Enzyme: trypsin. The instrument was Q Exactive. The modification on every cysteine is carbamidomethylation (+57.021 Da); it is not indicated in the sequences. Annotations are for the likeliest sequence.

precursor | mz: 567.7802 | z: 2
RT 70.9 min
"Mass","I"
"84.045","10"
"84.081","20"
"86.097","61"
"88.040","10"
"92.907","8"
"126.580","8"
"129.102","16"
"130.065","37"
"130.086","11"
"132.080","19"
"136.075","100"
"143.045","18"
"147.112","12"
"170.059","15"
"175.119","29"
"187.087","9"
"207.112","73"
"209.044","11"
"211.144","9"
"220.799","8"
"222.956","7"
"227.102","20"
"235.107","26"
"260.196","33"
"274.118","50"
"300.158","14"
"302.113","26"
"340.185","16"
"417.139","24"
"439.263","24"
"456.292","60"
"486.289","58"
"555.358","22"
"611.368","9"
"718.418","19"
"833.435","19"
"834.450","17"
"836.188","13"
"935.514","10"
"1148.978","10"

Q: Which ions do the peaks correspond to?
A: Imm-Y = 136.075; Imm-L/I = 86.097; y4 = 456.292; a2 = 274.118; y1 = 175.119; b2 = 302.113; b3 = 417.139; y4-NH3 = 439.263; y5 = 555.358; y6 = 718.418; a1 = 88.040; internal-PL = 211.144

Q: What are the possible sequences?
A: DWDYVPLAR
Probability correct: 99%

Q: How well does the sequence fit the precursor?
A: The m/z calculates to 567.7826, so the error is -4.1 ppm.

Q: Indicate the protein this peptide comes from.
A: Uncharacterized protein (NITMOv2_1173, A0A0K2G9R6), residues 365 to 373.

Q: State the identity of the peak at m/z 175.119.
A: The signal at m/z 175.119 is annotated y1: the last residue (R), charge 1+.